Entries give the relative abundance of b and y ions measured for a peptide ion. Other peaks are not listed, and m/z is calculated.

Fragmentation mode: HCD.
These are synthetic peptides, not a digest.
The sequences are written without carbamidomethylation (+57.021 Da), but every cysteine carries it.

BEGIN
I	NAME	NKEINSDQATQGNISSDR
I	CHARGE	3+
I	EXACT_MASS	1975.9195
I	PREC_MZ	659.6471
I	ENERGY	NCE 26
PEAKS
175.119   5 <y1+>; 243.145   9 <b2+>; 290.146   3 <y2+>; 372.188   8 <b3+>; 377.178   15 <y3+>; 401.190   7 <b7++>; 438.712   10 <y8++>; 464.210   76 <y4+>; 465.220   27 <b8++>; 485.272   18 <b4+>;
489.236   16 <y9++>; 500.738   17 <b9++>; 524.755   5 <y10++>; 551.262   17 <b10++>; 577.294   25 <y5+>; 588.784   3 <y11++>; 599.315   7 <b5+>; 615.291   6 <b11++>; 643.802   8 <b12++>; 686.347   6 <b6+>;
689.813   2 <y13++>; 691.337   25 <y6+>; 700.824   10 <b13++>; 746.835   3 <y14++>; 748.358   100 <y7+>; 757.366   16 <b14++>; 801.374   16 <b7+>; 876.417   44 <y8+>; 929.432   16 <b8+>; 977.465   29 <y9+>;
1000.469   22 <b9+>; 1048.502   11 <y10+>; 1101.517   11 <b10+>; 1229.576   3 <b11+>
END

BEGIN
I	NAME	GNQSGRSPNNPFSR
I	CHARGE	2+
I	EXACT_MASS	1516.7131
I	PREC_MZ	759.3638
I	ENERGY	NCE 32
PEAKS
172.072   8 <b2+>; 175.119   83 <y1+>; 262.151   19 <y2+>; 387.162   6 <b4+>; 506.272   66 <y4+>; 506.731   9 <b10++>; 555.258   11 <b11++>; 600.285   55 <b6+>; 609.802   8 <y11++>; 673.832   17 <y12++>;
687.317   30 <b7+>; 734.358   8 <y6+>; 831.411   87 <y7+>; 898.413   25 <b9+>; 918.443   94 <y8+>; 1012.456   100 <b10+>; 1256.577   17 <b12+>; 1343.609   32 <b13+>
END

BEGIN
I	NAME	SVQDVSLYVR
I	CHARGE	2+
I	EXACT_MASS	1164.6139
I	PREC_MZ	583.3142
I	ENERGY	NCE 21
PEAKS
175.119   7 <y1+>; 187.108   31 <b2+>; 274.187   8 <y2+>; 315.166   19 <b3+>; 430.193   16 <b4+>; 437.251   19 <y3+>; 490.264   100 <y8++>; 529.262   17 <b5+>; 539.798   4 <y9++>; 550.335   12 <y4+>;
616.294   3 <b6+>; 637.367   61 <y5+>; 736.435   15 <y6+>; 851.462   39 <y7+>; 892.441   1 <b8+>; 979.521   40 <y8+>
END

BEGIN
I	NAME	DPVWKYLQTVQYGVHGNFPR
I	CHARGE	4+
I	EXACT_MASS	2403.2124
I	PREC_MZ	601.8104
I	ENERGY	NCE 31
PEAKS
175.119   19 <y1+>; 213.087   86 <b2+>; 272.172   24 <y2+>; 312.155   53 <b3+>; 364.185   77 <y6++>; 392.197   4 <y10+++>; 413.720   11 <y7++>; 419.240   13 <y3+>; 442.230   29 <y8++>; 451.742   3 <b7++>;
498.235   16 <b4+>; 515.771   4 <b8++>; 523.762   77 <y9++>; 533.283   14 <y4+>; 566.295   6 <b9++>; 587.791   56 <y10++>; 590.305   100 <y5+>; 626.330   6 <b5+>; 636.336   41 <y16+++>; 637.325   63 <y11++>;
687.849   79 <y12++>; 698.362   56 <y17+++>; 727.363   100 <y6+>; 731.385   33 <y18+++>; 751.879   29 <y13++>; 789.393   29 <b6+>; 808.421   26 <y14++>; 826.432   21 <y7+>; 883.453   67 <y8+>; 889.952   57 <y15++>;
902.477   16 <b7+>; 954.000   19 <y16++>; 1030.536   6 <b8+>; 1046.517   51 <y9+>; 1131.583   4 <b9+>; 1174.575   29 <y10+>; 1374.691   4 <y12+>
END

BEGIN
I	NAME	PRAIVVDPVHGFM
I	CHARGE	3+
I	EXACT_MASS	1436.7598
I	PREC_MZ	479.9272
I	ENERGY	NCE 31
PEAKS
150.058   17 <y1+>; 219.645   7 <b4++>; 254.161   3 <b2+>; 269.179   8 <b5++>; 297.127   1 <y2+>; 318.713   2 <b6++>; 325.198   5 <b3+>; 344.168   15 <y6++>; 376.227   6 <b7++>; 401.681   2 <y7++>;
438.282   51 <b4+>; 491.207   28 <y4+>; 537.351   100 <b5+>; 571.327   9 <b11++>; 590.276   4 <y5+>; 636.419   14 <b6+>; 644.862   2 <b12++>; 687.328   38 <y6+>; 751.446   17 <b7+>; 802.355   20 <y7+>;
901.424   6 <y8+>; 947.567   2 <b9+>
END

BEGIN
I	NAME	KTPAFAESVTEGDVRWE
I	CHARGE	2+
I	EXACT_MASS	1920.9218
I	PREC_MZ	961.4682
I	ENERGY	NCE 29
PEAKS
148.060   6 <y1+>; 230.150   21 <b2+>; 334.140   6 <y2+>; 398.240   3 <b4+>; 490.241   12 <y3+>; 545.308   6 <b5+>; 589.309   100 <y4+>; 616.345   6 <b6+>; 704.336   9 <y5+>; 745.388   12 <b7+>;
761.358   30 <y6+>; 846.897   73 <y15++>; 887.942   12 <b16++>; 890.400   15 <y7+>; 897.421   15 <y16++>; 991.448   52 <y8+>; 1090.516   18 <y9+>; 1177.548   42 <y10+>; 1306.591   27 <y11+>; 1333.627   9 <b13+>;
1377.628   24 <y12+>; 1524.697   6 <y13+>
END

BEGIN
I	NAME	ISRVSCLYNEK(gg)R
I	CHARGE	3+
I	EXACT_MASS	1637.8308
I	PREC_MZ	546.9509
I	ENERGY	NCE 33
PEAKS
175.119   12 <y1+>; 201.123   1 <b2+>; 273.653   1 <y3++>; 330.675   2 <y4++>; 352.181   12 <b6++>; 357.224   4 <b3+>; 408.723   3 <b7++>; 412.206   5 <y5++>; 417.257   23 <y2+>; 456.293   3 <b4+>;
490.255   1 <b8++>; 543.325   9 <b5+>; 546.299   32 <y3+>; 660.342   100 <y4+>; 703.356   69 <b6+>; 719.865   4 <y10++>; 763.381   32 <y11++>; 816.440   56 <b7+>; 823.406   56 <y5+>; 936.490   6 <y6+>;
979.503   9 <b8+>; 1093.546   2 <b9+>
END